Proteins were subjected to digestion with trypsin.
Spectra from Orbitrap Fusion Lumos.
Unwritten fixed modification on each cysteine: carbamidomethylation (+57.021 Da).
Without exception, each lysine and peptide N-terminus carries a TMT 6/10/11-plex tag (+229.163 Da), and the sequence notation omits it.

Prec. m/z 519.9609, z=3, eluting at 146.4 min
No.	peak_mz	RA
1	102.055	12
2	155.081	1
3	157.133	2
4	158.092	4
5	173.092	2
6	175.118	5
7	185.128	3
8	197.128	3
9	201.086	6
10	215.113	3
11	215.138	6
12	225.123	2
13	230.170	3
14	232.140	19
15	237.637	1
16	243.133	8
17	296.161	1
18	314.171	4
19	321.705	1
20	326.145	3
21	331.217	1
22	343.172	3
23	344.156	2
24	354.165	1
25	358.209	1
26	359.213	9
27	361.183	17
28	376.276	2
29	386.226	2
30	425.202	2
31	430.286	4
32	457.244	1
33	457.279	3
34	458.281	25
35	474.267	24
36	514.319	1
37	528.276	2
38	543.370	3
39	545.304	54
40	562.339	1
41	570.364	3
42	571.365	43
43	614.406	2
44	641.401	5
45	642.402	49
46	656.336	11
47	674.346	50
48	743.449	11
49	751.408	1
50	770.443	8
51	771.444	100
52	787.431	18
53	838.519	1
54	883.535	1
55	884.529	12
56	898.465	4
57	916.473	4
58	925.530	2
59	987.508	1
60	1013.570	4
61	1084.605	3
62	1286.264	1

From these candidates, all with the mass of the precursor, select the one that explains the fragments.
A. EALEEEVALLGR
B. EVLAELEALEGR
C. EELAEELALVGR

The peptide is EVLAELEALEGR (B). Matching the b and y ions to the spectrum gives 3 for A, 18 for B and 3 for C.

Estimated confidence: confident
Explained peaks:
- 175.118: y1
- 232.140: y2
- 361.183: y3
- 474.267: y4
- 237.637: y4++
- 545.304: y5
- 674.346: y6
- 787.431: y7
- 916.473: y8
- 987.508: y9
- 359.213: b1
- 458.281: b2
- 571.365: b3
- 642.402: b4
- 771.444: b5
- 884.529: b6
- 1013.570: b7
- 1084.605: b8
- 158.092: y1-NH3
- 215.113: y2-NH3
- 343.172: y3-H2O
- 344.156: y3-NH3
- 457.244: y4-NH3
- 528.276: y5-NH3
- 656.336: y6-H2O
- 898.465: y8-H2O
- 331.217: a1
- 430.286: a2
- 543.370: a3
- 614.406: a4
- 743.449: a5
- 157.133: internal LA-CO
- 173.092: internal AE-CO
- 185.128: internal LA
- 201.086: internal AE
- 215.138: internal EL-CO
- 225.123: internal EL-H2O
- 243.133: internal EL
- 296.161: internal LAE-H2O
- 314.171: internal LAE
- 102.055: immonium E
- 230.170: cleaved tag